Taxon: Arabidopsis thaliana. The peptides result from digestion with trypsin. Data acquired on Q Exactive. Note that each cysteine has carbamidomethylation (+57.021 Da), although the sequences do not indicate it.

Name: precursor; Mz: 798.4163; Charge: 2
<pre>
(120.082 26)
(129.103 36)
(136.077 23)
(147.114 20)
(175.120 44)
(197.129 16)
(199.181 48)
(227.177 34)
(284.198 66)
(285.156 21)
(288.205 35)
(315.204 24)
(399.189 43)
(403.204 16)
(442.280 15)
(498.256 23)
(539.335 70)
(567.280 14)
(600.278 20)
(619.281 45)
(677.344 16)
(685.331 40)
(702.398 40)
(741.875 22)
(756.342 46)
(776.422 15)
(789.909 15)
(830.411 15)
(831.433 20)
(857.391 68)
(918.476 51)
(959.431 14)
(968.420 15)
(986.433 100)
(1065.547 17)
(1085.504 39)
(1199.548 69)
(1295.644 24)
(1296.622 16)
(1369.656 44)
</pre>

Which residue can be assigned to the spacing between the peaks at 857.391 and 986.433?
The interval measures 129.042 and matches glutamate (E), residue mass 129.043.

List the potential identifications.
ILGLNVETHSENNR
Match confidence: 0.99
Close rivals: -

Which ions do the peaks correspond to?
{"y1": 175.120, "a2": 199.181, "b2": 227.177, "b3": 284.198, "int. GLN": 285.156, "y3": 403.204, "y10^2+": 600.278, "y5": 619.281, "y12^2+": 685.331, "y13^2+": 741.875, "y6": 756.342, "precursor-NH3^2+": 789.909, "y7": 857.391, "y8-H2O": 968.420, "y8": 986.433, "y9": 1085.504, "y10": 1199.548, "y12": 1369.656}

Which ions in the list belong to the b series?
b2 and b3.